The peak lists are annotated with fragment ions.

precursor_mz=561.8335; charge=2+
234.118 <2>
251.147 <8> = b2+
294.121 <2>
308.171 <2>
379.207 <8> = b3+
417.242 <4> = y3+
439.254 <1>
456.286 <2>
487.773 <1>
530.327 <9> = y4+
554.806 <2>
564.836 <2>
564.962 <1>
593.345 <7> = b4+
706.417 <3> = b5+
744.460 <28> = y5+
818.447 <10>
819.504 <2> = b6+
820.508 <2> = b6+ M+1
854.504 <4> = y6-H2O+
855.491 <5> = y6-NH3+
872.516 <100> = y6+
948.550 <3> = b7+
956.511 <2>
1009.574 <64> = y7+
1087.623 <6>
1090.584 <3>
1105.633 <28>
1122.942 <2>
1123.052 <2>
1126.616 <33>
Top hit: LHQK(hib)LLER
Reliability: very likely
Formula: C50H87N15O14; Matched intensity: 71%; Backbone bonds with an ion: 7 of 7; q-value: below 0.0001; Protein: Peroxisomal carnitine O-octanoyltransferase (Crot, Q9DC50); Protein positions: 66-73; Species: Mus musculus; Order not shown by the fragments: none

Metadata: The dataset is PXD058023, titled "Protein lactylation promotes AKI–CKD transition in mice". The sample comes from Mus musculus. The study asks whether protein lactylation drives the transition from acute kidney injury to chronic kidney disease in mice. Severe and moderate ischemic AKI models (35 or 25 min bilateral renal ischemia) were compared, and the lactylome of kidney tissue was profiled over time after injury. Protease for the digest: trypsin. Instrument: timsTOF Pro. Multiply charged fragments may be listed at their singly charged m/z, since the data were charge-deconvoluted.